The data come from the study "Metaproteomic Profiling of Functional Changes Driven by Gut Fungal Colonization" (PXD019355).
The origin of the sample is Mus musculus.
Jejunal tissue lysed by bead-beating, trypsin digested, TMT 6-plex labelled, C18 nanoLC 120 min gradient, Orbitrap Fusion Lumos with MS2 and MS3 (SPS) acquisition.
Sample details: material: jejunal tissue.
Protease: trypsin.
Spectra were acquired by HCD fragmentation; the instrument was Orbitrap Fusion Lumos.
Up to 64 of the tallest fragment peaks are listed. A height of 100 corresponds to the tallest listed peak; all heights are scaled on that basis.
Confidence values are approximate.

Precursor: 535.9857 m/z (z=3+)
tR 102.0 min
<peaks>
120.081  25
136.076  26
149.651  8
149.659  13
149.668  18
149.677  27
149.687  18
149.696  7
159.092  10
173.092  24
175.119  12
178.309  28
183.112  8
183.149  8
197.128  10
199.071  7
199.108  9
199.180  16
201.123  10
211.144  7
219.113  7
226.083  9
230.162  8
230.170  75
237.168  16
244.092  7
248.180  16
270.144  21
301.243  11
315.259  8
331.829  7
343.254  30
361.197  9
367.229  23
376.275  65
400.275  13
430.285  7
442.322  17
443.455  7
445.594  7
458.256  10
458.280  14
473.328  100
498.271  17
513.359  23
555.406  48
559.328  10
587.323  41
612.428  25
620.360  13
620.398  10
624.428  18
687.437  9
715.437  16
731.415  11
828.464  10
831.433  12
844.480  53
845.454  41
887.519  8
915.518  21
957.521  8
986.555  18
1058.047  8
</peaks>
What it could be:
  [+229.1629]-LVLC[+57.0215]EAAFPK[+229.1629] | 0.99
PTMs: a TMT 6/10/11-plex tag on the N-terminus, carbamidomethylation on C4 and a TMT 6/10/11-plex tag on K10 | Molecular formula: C69[13C]8H126N14[15N]2O18S | Precursor mass error: -0.8 ppm | Intensity explained: 43% | Cleavages seen: 9 of 9 | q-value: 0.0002 | Observed mass: 1604.935 Da | Cleavage: one end was not made by the enzyme
Annotation: y1 376.275, y2 473.328, y2²⁺ 237.168, y3 620.398, b1 343.254, b2 442.322, b3 555.406, b4 715.437, b5 844.480, b6 915.518, b7 986.555, a1 315.259, a4 687.437, a6 887.519, imm F 120.081, cleaved tag 230.170